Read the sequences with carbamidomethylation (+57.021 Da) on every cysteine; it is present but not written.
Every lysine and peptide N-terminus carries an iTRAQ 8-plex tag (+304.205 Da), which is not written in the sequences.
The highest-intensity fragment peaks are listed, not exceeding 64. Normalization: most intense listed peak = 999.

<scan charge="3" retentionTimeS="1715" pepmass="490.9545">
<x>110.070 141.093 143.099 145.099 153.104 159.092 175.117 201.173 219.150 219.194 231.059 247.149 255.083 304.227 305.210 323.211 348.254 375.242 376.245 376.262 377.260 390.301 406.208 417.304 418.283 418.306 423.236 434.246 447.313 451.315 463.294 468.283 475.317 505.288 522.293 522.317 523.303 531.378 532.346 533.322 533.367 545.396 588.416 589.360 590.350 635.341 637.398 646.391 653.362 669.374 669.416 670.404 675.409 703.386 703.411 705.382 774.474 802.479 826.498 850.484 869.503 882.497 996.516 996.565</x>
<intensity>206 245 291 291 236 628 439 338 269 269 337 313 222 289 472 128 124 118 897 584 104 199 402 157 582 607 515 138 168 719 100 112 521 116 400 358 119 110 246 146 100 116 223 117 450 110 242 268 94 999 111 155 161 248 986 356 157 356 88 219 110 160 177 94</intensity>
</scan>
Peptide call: AVGGGGVFVFTR
Probability: 99%
Formula: C61[13C]7H107N18[15N]O17 | Share of listed intensity explained: 34% | Cleavages seen: 9 of 11 | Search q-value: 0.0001 | Precursor neutral mass: 1469.842 Da
Marked peaks:
175.12 → y1
348.25 → a1
376.25 → b1
406.21 → y3-NH3
423.24 → y3
475.32 → b2
532.35 → b3
589.36 → b4
646.39 → b5
669.37 → y5
675.41 → a6
703.41 → b6
802.48 → b7
882.50 → y8
996.52 → y10

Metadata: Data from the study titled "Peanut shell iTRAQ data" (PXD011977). The sample material stems from Arachis hypogaea. Sample conditions: run type: fraction series; material: shell; extract: high-pH reversed-phase peptide fraction; itraq channels: mixed treatment conditions. The protein sample was treated with trypsin for digestion. Mass spectrometer used: TripleTOF 5600.